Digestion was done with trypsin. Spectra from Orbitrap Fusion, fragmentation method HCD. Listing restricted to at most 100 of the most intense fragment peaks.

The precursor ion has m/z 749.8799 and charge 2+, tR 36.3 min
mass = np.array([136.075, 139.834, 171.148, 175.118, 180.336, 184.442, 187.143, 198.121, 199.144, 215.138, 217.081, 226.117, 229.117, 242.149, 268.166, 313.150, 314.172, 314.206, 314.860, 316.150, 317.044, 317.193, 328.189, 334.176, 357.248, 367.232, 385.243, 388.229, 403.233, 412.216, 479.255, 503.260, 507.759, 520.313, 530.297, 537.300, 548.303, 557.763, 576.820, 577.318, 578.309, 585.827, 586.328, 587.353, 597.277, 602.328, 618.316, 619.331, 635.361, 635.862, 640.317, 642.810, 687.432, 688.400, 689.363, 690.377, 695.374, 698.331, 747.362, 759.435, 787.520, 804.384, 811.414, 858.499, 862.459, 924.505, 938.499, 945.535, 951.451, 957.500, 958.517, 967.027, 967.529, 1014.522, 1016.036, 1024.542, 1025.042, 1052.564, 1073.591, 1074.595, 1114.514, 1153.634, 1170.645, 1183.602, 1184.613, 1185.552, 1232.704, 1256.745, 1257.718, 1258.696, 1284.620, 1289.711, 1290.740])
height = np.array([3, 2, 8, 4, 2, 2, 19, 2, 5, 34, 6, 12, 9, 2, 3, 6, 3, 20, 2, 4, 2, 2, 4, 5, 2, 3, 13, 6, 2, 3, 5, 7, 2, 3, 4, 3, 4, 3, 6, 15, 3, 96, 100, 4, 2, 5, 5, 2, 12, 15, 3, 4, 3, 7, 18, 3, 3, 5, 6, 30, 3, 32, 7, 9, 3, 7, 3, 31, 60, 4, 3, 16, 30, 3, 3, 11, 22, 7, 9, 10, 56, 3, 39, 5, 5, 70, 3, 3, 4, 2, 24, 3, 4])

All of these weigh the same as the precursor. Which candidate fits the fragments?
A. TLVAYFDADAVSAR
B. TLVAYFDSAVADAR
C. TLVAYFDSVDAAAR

Option C: TLVAYFDSVDAAAR. b and y ions matched to peaks: 15 for A, 15 for B and 18 for C.

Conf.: firm
Marked peaks: 136.075 immonium Y, 175.118 y1, 187.143 a2, 215.138 b2, 314.206 b3, 317.193 y3, 334.176 internal VAY, 357.248 a4, 367.232 b4-H2O, 385.243 b4, 388.229 y4, 503.260 y5, 520.313 a5, 530.297 b5-H2O, 548.303 b5, 557.763 y10 2+, 602.328 y6, 642.810 y12 2+, 689.363 y7, 695.374 b6, 804.384 y8, 951.451 y9, 1114.514 y10, 1185.552 y11, 1284.620 y12
Likely co-fragmented peptide: VVDPLGRPIDGLGPIESDIQR, 3+, precursor 749.41. Ions: 199.144 b2, 314.172 b3, 618.316 y5, 747.362 y6, 957.500 y8, 1014.522 y9, 1232.704 b12, 1289.711 b13